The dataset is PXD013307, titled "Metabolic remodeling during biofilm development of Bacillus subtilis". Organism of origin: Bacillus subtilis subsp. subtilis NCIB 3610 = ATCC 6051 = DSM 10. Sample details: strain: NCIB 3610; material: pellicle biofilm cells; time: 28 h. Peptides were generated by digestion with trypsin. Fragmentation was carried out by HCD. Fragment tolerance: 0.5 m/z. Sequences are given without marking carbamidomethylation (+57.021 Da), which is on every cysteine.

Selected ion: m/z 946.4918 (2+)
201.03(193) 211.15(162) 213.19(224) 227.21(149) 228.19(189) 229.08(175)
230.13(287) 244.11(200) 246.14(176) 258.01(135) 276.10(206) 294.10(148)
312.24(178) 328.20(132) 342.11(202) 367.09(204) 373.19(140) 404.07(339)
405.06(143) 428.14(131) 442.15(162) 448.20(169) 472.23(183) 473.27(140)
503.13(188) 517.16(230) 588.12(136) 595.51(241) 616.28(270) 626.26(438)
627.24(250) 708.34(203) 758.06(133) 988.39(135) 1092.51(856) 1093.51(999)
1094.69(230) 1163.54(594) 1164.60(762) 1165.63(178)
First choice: VICDQIAPTWIFTTAR (prob. 99%)
Chemical formula: C86H134N22O24S
Theoretical neutral mass: 1890.9662 Da
Mass error: +1.5 ppm
Bonds covered: 8 of 15
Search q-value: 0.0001
Source protein: Riboflavin biosynthesis protein RibD (ribD, P17618)
Labelled peaks: 213.19 (b2) | 228.19 (y2-H2O) | 246.14 (y2) | 373.19 (b3) | 448.20 (y4) | 616.28 (b5) | 708.34 (y6) | 1092.51 (y9) | 1163.54 (y10)